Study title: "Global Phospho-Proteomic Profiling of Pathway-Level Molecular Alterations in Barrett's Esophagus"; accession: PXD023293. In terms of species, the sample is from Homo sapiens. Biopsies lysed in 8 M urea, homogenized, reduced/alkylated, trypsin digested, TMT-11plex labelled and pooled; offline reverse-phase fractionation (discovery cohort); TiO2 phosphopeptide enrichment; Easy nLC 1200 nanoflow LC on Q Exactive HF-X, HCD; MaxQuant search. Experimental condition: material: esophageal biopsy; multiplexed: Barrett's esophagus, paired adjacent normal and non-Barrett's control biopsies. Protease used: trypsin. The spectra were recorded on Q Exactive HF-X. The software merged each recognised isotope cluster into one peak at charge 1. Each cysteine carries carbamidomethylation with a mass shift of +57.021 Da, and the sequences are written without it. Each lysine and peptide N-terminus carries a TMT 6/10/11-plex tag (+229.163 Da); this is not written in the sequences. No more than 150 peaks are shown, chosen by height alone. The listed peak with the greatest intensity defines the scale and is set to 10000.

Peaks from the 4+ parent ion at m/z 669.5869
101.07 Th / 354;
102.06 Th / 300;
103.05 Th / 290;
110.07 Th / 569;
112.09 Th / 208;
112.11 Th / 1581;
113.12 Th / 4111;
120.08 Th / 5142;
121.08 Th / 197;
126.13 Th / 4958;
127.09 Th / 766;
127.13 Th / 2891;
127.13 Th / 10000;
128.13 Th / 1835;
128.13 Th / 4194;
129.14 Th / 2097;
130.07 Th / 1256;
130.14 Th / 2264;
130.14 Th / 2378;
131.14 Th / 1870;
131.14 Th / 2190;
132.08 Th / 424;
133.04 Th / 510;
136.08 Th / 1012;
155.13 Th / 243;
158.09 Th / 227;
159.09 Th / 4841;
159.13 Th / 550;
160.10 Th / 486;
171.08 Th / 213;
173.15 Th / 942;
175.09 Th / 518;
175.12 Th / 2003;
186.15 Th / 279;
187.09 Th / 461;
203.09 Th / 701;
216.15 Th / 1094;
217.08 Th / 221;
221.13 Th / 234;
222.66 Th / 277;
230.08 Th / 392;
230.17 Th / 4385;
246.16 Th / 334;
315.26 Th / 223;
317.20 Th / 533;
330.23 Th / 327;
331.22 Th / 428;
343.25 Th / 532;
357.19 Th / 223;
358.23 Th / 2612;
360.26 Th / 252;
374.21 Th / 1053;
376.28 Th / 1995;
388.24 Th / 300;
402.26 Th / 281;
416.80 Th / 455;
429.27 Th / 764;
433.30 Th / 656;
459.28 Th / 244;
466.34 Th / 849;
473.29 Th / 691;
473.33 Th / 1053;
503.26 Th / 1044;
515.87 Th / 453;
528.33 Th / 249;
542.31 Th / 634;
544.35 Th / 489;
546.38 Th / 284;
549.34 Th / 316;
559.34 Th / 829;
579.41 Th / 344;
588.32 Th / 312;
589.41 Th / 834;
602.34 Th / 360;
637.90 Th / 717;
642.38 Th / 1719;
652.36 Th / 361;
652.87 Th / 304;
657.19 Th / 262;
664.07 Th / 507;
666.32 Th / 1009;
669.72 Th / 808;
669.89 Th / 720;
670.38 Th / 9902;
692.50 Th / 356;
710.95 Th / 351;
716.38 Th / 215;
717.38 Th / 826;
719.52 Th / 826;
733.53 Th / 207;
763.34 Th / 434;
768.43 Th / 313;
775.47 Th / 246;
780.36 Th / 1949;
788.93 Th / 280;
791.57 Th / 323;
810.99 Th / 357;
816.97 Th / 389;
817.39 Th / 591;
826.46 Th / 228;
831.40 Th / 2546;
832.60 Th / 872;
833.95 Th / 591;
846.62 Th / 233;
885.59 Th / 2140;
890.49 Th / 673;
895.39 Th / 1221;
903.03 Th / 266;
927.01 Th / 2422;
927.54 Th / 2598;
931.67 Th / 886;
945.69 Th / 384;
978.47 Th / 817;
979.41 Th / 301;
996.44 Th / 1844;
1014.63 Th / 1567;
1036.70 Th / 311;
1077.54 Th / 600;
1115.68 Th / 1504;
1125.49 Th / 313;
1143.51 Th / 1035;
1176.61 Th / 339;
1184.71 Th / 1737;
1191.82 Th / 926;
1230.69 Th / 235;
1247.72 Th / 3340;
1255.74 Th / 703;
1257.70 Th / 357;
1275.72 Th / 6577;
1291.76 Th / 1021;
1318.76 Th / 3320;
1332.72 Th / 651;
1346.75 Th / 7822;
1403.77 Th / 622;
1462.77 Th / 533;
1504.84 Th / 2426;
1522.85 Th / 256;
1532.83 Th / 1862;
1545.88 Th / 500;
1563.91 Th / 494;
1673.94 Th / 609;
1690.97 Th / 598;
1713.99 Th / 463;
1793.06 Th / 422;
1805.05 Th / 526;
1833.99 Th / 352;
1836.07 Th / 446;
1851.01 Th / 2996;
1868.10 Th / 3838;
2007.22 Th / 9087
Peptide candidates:
#1 QAVKETCAWFTDNYEQAR, 99%
PTMs: only the fixed ones
Molecular formula: C112[13C]8H181N29[15N]2O36S
Precursor mass error: -1.1 ppm
Matched intensity: 53%
Cleavages seen: 17 of 17
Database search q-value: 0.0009
From protein: GDP-L-fucose synthase (GFUS, Q13630)
Position in protein: 303-320
Organism: Homo sapiens
Measured neutral mass: 2674.318 Da
Order not shown by the fragments: none
Matched peaks: 175.12 (y(1)), 246.16 (y(2)), 374.21 (y(3)), 503.26 (y(4)), 666.32 (y(5)), 780.36 (y(6)), 895.39 (y(7)), 996.44 (y(8)), 1143.51 (y(9)), 358.23 (b(1)), 429.27 (b(2)), 528.33 (b(3)), 885.59 (b(4)), 1014.63 (b(5)), 1115.68 (b(6)), 1275.72 (b(7)), 1346.75 (b(8)), 1532.83 (b(9)), 158.09 (y(1)-NH3), 357.19 (y(3)-NH3), 763.34 (y(6)-NH3), 979.41 (y(8)-NH3), 1125.49 (y(9)-H2O), 549.34 (b(6)-H2O++), 1257.70 (b(7)-H2O), 330.23 (a(1)), 1247.72 (a(7)), 1318.76 (a(8)), 1504.84 (a(9)), 101.07 (imm Q), 102.06 (imm E), 112.09 (imm R-NH3), 120.08 (imm F), 133.04 (imm C(cam)), 136.08 (imm Y), 159.09 (imm W), 230.17 (tag ion), 126.13 (reporter), 127.13 (reporter), 127.13 (reporter), 128.13 (reporter), 128.13 (reporter), 129.14 (reporter), 130.14 (reporter), 130.14 (reporter), 131.14 (reporter), 131.14 (reporter), 121.08 (imm F iso1), 160.10 (imm W iso1)